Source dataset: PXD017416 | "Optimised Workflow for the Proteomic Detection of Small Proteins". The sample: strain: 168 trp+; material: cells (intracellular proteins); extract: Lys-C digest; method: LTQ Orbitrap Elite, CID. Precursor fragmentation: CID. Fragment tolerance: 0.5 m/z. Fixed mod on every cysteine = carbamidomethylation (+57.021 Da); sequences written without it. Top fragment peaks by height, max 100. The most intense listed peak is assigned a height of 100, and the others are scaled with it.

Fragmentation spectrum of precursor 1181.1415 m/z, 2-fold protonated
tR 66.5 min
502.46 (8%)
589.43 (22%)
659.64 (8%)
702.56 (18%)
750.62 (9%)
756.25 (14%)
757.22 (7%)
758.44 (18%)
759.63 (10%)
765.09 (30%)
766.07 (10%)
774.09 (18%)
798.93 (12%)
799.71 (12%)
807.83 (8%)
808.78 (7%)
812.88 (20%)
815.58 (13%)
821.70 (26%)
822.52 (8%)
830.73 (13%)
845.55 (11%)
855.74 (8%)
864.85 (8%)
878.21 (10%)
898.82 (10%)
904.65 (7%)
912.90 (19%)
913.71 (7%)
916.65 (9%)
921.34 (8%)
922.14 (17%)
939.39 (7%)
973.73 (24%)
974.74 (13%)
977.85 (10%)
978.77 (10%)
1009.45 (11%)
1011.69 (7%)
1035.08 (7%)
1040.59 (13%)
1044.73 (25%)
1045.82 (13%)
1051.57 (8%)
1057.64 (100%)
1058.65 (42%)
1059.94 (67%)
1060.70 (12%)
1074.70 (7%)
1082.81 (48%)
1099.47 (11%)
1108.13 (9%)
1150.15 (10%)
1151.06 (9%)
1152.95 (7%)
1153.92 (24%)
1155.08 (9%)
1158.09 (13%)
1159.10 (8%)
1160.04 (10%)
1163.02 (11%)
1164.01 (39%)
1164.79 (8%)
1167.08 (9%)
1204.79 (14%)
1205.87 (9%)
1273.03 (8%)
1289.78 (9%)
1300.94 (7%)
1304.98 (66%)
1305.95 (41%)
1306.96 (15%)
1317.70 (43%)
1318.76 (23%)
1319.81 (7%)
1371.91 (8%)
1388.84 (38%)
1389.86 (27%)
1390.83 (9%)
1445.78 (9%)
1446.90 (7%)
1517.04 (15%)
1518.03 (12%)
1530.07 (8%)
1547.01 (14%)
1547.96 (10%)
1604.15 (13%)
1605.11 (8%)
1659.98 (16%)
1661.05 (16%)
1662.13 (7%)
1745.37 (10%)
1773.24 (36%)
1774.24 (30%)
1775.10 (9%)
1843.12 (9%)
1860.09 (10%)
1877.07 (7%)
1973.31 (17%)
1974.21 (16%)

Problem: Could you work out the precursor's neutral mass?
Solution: Using (m/z − 1.00728) × 2, the mass is 2360.268 Da.

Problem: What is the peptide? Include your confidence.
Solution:
* NETGSLRSPDFIAGTLLSLLEK, 99%

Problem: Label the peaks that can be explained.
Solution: y4 = 502.46; y5 = 589.43; b12++ = 659.64; y6 = 702.56; b7 = 758.44; b7 isotope = 759.63; y7 = 815.58; b16++ = 830.73; b8 = 845.55; y8 = 916.65; y9 = 973.73; y9 isotope = 974.74; y19++ = 1009.45; b10-NH3 = 1040.59; y10 = 1044.73; y10 isotope = 1045.82; b10 = 1057.64; b10 isotope = 1058.65; y20++ = 1059.94; b11 = 1204.79; b11 isotope = 1205.87; a12 = 1289.78; y12 = 1304.98; y12 isotope = 1305.95; b12 = 1317.70; b12 isotope = 1318.76; b13-NH3 = 1371.91; b13 = 1388.84; b13 isotope = 1389.86; b14 = 1445.78; b14 isotope = 1446.90; y14 = 1517.04; y14 isotope = 1518.03; b15 = 1547.01; b15 isotope = 1547.96; y15 = 1604.15; y15 isotope = 1605.11; b16 = 1659.98; b16 isotope = 1661.05; b18-NH3 = 1843.12; b18 = 1860.09

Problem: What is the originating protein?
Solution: Benzil reductase ((S)-benzoin forming) (yueD, O32099), residues 208 to 229.

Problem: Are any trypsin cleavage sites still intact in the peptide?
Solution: The enzyme failed to cut after R7, giving a count of 1.

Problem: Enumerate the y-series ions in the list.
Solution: y4, y5, y6, y7, y8, y9, y10, y12, y14, y15, y19 and y20.